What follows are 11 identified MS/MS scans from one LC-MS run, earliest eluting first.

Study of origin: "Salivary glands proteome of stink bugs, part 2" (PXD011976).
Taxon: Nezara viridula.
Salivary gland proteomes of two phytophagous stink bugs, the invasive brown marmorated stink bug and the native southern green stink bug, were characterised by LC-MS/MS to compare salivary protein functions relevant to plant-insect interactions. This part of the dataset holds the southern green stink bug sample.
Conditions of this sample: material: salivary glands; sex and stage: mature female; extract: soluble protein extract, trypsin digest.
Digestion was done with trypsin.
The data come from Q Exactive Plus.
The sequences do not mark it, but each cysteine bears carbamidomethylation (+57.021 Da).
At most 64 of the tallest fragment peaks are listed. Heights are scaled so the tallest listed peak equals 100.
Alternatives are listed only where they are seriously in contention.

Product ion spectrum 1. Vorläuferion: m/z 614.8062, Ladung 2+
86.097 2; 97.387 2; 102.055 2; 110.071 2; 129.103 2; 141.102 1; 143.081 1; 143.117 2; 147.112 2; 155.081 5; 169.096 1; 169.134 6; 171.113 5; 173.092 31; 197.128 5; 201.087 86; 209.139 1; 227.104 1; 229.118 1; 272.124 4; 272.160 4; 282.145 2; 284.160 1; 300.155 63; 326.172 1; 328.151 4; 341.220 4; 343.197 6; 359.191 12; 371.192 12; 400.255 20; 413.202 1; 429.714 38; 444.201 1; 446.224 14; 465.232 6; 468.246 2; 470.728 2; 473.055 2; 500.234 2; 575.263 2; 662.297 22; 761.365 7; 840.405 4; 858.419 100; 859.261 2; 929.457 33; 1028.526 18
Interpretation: AEVAPVSESPDK (secure)
Residues whose order the peaks leave open: A1-E2, P10-D11
Fragment assignments:
| m/z | ion |
|---|---|
| 147.112 | y1 |
| 359.191 | y3 |
| 446.224 | y4 |
| 575.263 | y5 |
| 662.297 | y6 |
| 761.365 | y7 |
| 858.419 | y8 |
| 429.714 | y8^2 |
| 929.457 | y9 |
| 465.232 | y9^2 |
| 1028.526 | y10 |
| 201.087 | b2 |
| 300.155 | b3 |
| 371.192 | b4 |
| 468.246 | b5 |
| 129.103 | y1-H2O |
| 840.405 | y8-H2O |
| 282.145 | b3-H2O |
| 173.092 | a2 |
| 272.160 | a3 |
| 343.197 | a4 |
| 141.102 | internal AP-CO |
| 143.117 | internal VA-CO |
| 169.096 | internal AP |
| 169.134 | internal PV-CO |
| 171.113 | internal VA |
| 197.128 | internal PV |
| 229.118 | internal EV |
| 284.160 | internal PVS |
| 413.202 | internal PVSE |
| 500.234 | internal PVSES |
| 102.055 | Imm-E |

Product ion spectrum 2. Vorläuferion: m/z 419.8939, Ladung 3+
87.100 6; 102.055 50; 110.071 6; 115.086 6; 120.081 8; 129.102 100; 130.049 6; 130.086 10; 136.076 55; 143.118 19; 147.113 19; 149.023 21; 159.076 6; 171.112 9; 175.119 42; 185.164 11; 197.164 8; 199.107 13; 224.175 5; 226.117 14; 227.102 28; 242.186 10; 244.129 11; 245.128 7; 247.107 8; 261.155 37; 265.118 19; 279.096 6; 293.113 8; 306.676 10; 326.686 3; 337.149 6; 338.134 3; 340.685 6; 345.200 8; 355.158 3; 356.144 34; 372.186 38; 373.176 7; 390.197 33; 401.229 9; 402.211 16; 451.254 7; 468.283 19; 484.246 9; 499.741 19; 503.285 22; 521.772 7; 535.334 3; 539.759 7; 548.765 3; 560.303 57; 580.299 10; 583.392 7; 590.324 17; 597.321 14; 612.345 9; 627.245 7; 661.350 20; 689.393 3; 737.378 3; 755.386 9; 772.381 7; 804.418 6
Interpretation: KLPEETGIENK (secure)
Residues whose order the peaks leave open: K1-L2, P3-E4
Fragment assignments:
| m/z | ion |
|---|---|
| 147.113 | y1 |
| 261.155 | y2 |
| 390.197 | y3 |
| 503.285 | y4 |
| 560.303 | y5 |
| 661.350 | y6 |
| 242.186 | b2 |
| 468.283 | b4 |
| 597.321 | b5 |
| 755.386 | b7 |
| 129.102 | y1-H2O |
| 130.086 | y1-NH3 |
| 244.129 | y2-NH3 |
| 372.186 | y3-H2O |
| 373.176 | y3-NH3 |
| 772.381 | y7-H2O |
| 499.741 | y9-H2O^2 |
| 224.175 | b2-H2O |
| 451.254 | b4-NH3 |
| 580.299 | b5-NH3 |
| 340.685 | b6-H2O^2 |
| 737.378 | b7-H2O |
| 338.134 | internal PEE-H2O |
| 356.144 | internal PEE |
| 102.055 | Imm-E |

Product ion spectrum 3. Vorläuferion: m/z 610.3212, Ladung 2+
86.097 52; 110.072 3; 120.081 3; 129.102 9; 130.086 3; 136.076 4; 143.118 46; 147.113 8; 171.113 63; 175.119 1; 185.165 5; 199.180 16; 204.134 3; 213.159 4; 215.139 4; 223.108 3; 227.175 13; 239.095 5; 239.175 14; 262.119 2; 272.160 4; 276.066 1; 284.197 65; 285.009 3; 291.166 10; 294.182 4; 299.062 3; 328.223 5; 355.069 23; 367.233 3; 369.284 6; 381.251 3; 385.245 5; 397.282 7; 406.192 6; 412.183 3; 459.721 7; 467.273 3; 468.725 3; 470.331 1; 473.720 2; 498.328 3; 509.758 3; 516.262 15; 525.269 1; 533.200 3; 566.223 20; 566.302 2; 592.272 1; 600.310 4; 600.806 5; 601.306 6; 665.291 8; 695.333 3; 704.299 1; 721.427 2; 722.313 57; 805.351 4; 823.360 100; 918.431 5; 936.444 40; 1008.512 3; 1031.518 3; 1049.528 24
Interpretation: AVLLTGVCDSGK (secure)
Residues whose order the peaks leave open: A1-V2
Fragment assignments:
| m/z | ion |
|---|---|
| 147.113 | y1 |
| 204.134 | y2 |
| 291.166 | y3 |
| 406.192 | y4 |
| 566.223 | y5 |
| 665.291 | y6 |
| 722.313 | y7 |
| 823.360 | y8 |
| 412.183 | y8^2 |
| 936.444 | y9 |
| 468.725 | y9^2 |
| 1049.528 | y10 |
| 525.269 | y10^2 |
| 171.113 | b2 |
| 284.197 | b3 |
| 397.282 | b4 |
| 498.328 | b5 |
| 129.102 | y1-H2O |
| 130.086 | y1-NH3 |
| 704.299 | y7-H2O |
| 805.351 | y8-H2O |
| 918.431 | y9-H2O |
| 459.721 | y9-H2O^2 |
| 1031.518 | y10-H2O |
| 516.262 | y10-H2O^2 |
| 143.118 | a2 |
| 369.284 | a4 |
| 470.331 | a5 |
| 185.165 | internal VL-CO |
| 199.180 | internal LL-CO |
| 213.159 | internal VL |
| 215.139 | internal LT |
| 227.175 | internal LL |
| 272.160 | internal LTG |
| 276.066 | internal CD |
| 328.223 | internal LLT |
| 385.245 | internal LLTG |
| 86.097 | Imm-L/I |

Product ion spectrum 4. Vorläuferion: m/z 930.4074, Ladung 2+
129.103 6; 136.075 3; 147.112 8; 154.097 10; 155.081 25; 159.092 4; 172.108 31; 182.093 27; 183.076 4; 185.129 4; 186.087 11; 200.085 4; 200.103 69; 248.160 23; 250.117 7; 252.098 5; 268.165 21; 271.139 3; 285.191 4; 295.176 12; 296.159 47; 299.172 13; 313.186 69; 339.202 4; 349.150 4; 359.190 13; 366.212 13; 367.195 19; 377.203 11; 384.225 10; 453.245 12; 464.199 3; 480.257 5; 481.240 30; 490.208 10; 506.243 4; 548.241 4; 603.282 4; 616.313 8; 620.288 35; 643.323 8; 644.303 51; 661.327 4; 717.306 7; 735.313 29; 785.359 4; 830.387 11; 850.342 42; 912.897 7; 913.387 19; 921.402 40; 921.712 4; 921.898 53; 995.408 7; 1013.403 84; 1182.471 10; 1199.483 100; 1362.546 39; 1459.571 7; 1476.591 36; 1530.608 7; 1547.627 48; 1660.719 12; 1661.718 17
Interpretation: QAIANYWYDDNEETK (secure)
Residues whose order the peaks leave open: Q1-A2
Fragment assignments:
| m/z | ion |
|---|---|
| 147.112 | y1 |
| 248.160 | y2 |
| 377.203 | y3 |
| 506.243 | y4 |
| 620.288 | y5 |
| 735.313 | y6 |
| 850.342 | y7 |
| 1013.403 | y8 |
| 1199.483 | y9 |
| 1362.546 | y10 |
| 1476.591 | y11 |
| 1547.627 | y12 |
| 1660.719 | y13 |
| 200.103 | b2 |
| 313.186 | b3 |
| 384.225 | b4 |
| 661.327 | b6 |
| 129.103 | y1-H2O |
| 359.190 | y3-H2O |
| 717.306 | y6-H2O |
| 1459.571 | y11-NH3 |
| 1530.608 | y12-NH3 |
| 182.093 | b2-H2O |
| 183.076 | b2-NH3 |
| 295.176 | b3-H2O |
| 296.159 | b3-NH3 |
| 366.212 | b4-H2O |
| 367.195 | b4-NH3 |
| 480.257 | b5-H2O |
| 481.240 | b5-NH3 |
| 643.323 | b6-H2O |
| 644.303 | b6-NH3 |
| 830.387 | b7-NH3 |
| 172.108 | a2 |
| 285.191 | a3 |
| 921.402 | p-H2O^2 |
| 921.898 | p-NH3^2 |
| 185.129 | internal AI |
| 186.087 | internal AN |
| 299.172 | internal IAN |
| 349.150 | internal ANY |
| 136.075 | Imm-Y |
| 159.092 | Imm-W |
| 1661.718 | y13 13C |

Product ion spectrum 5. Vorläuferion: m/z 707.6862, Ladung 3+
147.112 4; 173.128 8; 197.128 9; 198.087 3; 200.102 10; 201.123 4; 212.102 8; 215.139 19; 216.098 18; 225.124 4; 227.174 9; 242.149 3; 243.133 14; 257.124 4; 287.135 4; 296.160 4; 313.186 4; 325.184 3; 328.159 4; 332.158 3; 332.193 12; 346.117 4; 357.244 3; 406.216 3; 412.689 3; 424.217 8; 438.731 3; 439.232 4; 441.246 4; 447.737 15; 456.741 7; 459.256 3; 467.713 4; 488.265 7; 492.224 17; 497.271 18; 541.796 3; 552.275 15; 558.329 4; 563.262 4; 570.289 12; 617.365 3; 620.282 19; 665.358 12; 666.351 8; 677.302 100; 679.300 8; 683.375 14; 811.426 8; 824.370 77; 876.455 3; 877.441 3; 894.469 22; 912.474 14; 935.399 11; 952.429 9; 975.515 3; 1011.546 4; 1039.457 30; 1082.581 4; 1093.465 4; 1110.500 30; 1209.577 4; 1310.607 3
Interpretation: ELAQQIQTVASQFGGACGQK (secure)
Residues whose order the peaks leave open: E1-L2, A3-Q5, G18-Q19
Fragment assignments:
| m/z | ion |
|---|---|
| 147.112 | y1 |
| 332.193 | y3 |
| 492.224 | y4 |
| 563.262 | y5 |
| 620.282 | y6 |
| 677.302 | y7 |
| 824.370 | y8 |
| 412.689 | y8^2 |
| 952.429 | y9 |
| 1039.457 | y10 |
| 1110.500 | y11 |
| 1209.577 | y12 |
| 1310.607 | y13 |
| 243.133 | b2 |
| 570.289 | b5 |
| 683.375 | b6 |
| 811.426 | b7 |
| 912.474 | b8 |
| 1011.546 | b9 |
| 1082.581 | b10 |
| 935.399 | y9-NH3 |
| 1093.465 | y11-NH3 |
| 225.124 | b2-H2O |
| 296.160 | b3-H2O |
| 424.217 | b4-H2O |
| 552.275 | b5-H2O |
| 665.358 | b6-H2O |
| 666.351 | b6-NH3 |
| 894.469 | b8-H2O |
| 215.139 | a2 |
| 173.128 | internal TV-CO |
| 198.087 | internal SQ-H2O |
| 200.102 | internal AQ |
| 201.123 | internal TV |
| 216.098 | internal SQ |
| 242.149 | internal QI |
| 257.124 | internal QQ |
| 287.135 | internal ASQ |
| 313.186 | internal LAQ |
| 328.159 | internal AQQ |
| 346.117 | internal CGQ |
| 441.246 | internal LAQQ |

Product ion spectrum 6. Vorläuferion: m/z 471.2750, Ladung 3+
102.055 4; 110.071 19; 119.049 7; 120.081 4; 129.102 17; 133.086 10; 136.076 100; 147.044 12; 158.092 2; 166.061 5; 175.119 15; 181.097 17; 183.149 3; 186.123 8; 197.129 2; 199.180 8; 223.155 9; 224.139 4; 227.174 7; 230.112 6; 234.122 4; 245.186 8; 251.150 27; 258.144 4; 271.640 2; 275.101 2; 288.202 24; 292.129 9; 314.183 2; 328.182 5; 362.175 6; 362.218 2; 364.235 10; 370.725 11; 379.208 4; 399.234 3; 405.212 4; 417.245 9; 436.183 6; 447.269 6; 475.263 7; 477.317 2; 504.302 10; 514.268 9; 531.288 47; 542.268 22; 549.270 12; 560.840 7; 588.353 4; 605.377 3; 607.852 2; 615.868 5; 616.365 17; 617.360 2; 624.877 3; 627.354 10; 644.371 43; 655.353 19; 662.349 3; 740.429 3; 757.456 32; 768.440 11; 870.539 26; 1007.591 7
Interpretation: YQLHLLLNELR (secure)
Residues whose order the peaks leave open: none
Fragment assignments:
| m/z | ion |
|---|---|
| 175.119 | y1 |
| 288.202 | y2 |
| 417.245 | y3 |
| 531.288 | y4 |
| 644.371 | y5 |
| 757.456 | y6 |
| 870.539 | y7 |
| 1007.591 | y8 |
| 504.302 | y8^2 |
| 560.840 | y9^2 |
| 624.877 | y10^2 |
| 292.129 | b2 |
| 405.212 | b3 |
| 542.268 | b4 |
| 271.640 | b4^2 |
| 655.353 | b5 |
| 328.182 | b5^2 |
| 768.440 | b6 |
| 158.092 | y1-NH3 |
| 399.234 | y3-H2O |
| 740.429 | y6-NH3 |
| 615.868 | y10-H2O^2 |
| 616.365 | y10-NH3^2 |
| 275.101 | b2-NH3 |
| 199.180 | internal LL-CO |
| 223.155 | internal LH-CO |
| 227.174 | internal LL |
| 251.150 | internal LH |
| 364.235 | internal LHL |
| 379.208 | internal QLH |
| 477.317 | internal LHLL |
| 102.055 | Imm-E |
| 110.071 | Imm-H |
| 136.076 | Imm-Y |

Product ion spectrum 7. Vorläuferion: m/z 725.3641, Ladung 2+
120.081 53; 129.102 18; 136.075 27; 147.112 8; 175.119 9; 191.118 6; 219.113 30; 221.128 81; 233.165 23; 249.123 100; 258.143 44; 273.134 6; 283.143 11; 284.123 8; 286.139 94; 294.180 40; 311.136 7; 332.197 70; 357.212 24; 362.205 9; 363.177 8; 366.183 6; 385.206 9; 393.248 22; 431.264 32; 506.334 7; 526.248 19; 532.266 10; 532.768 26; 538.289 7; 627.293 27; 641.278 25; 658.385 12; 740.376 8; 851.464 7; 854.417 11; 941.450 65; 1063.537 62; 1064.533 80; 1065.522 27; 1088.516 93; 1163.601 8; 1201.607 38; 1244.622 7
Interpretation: TFIFSNLTYMGR (secure)
Residues whose order the peaks leave open: T1-F2, M10-G11
Fragment assignments:
| m/z | ion |
|---|---|
| 175.119 | y1 |
| 363.177 | y3 |
| 526.248 | y4 |
| 627.293 | y5 |
| 740.376 | y6 |
| 854.417 | y7 |
| 941.450 | y8 |
| 1088.516 | y9 |
| 1201.607 | y10 |
| 249.123 | b2 |
| 362.205 | b3 |
| 221.128 | a2 |
| 120.081 | Imm-F |
| 136.075 | Imm-Y |

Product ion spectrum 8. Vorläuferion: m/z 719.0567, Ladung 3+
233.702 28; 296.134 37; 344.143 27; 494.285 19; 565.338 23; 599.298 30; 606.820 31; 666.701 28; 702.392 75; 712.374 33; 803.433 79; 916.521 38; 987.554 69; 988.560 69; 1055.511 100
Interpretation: ASHFGVILDDIALTHLTFGK (probable)
Residues whose order the peaks leave open: A1-H3, F4-V6, L8-D10, L16-K20
Fragment assignments:
| m/z | ion |
|---|---|
| 565.338 | y5 |
| 702.392 | y6 |
| 803.433 | y7 |
| 916.521 | y8 |
| 987.554 | y9 |
| 494.285 | y9^2 |
| 296.134 | b3 |
| 599.298 | b6 |
| 712.374 | b7 |
| 1055.511 | b10 |
| 344.143 | internal LDD |
| 988.560 | y9 13C |

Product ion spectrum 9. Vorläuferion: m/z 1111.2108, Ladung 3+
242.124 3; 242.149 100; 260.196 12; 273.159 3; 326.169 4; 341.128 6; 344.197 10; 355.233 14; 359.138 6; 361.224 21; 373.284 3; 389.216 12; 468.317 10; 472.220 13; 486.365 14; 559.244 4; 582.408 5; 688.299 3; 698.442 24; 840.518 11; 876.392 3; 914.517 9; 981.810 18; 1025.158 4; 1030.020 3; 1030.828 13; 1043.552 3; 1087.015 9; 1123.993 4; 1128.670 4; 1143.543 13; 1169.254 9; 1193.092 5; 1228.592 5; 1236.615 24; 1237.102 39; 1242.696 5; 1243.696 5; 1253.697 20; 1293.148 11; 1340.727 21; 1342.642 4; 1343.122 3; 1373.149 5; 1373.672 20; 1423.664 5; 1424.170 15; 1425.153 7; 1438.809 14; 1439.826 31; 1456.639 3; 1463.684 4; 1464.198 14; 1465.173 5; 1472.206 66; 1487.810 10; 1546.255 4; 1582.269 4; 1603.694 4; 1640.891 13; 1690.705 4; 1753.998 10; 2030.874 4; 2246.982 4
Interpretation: GIAFPTCISVNNCICHFSPLESEPDLILK (secure)
Residues whose order the peaks leave open: G1-A3, N11-H16, P19-L20, S22-E23, P24-D25, L28-K29
Fragment assignments:
| m/z | ion |
|---|---|
| 260.196 | y2 |
| 373.284 | y3 |
| 486.365 | y4 |
| 698.442 | y6 |
| 914.517 | y8 |
| 1043.552 | y9 |
| 1253.697 | y11 |
| 1340.727 | y12 |
| 1487.810 | y13 |
| 1143.543 | y19^2 |
| 1193.092 | y20^2 |
| 1236.615 | y21^2 |
| 1293.148 | y22^2 |
| 1373.149 | y23^2 |
| 1423.664 | y24^2 |
| 1472.206 | y25^2 |
| 1030.828 | y26^3 |
| 242.149 | b3 |
| 389.216 | b4 |
| 1463.684 | y25-NH3^2 |
| 1690.705 | b15-NH3 |
| 361.224 | a4 |
| 326.169 | internal PDL |
| 341.128 | internal PTC-H2O |
| 359.138 | internal PTC |
| 472.220 | internal PTCI |
| 1424.170 | y24^2 13C |

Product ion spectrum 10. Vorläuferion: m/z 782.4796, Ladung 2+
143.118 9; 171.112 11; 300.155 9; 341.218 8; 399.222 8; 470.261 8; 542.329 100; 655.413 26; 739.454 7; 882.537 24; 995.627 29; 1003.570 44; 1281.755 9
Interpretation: AVLGEVLNILPGLQK (secure)
Residues whose order the peaks leave open: A1-V2, L3-G4, N8-I9, P11-K15
Fragment assignments:
| m/z | ion |
|---|---|
| 542.329 | y5 |
| 655.413 | y6 |
| 882.537 | y8 |
| 995.627 | y9 |
| 171.112 | b2 |
| 341.218 | b4 |
| 470.261 | b5 |
| 143.118 | a2 |
| 300.155 | internal LGE |
| 399.222 | internal VLGE |

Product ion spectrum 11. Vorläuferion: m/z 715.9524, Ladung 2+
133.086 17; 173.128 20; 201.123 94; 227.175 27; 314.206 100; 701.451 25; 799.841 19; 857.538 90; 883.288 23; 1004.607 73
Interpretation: SILLFGVINTLIK (probable)
Residues whose order the peaks leave open: S1-I2, G6-V7, I8-K13
Fragment assignments:
| m/z | ion |
|---|---|
| 701.451 | y6 |
| 857.538 | y8 |
| 1004.607 | y9 |
| 201.123 | b2 |
| 314.206 | b3 |
| 173.128 | a2 |
| 227.175 | internal IL |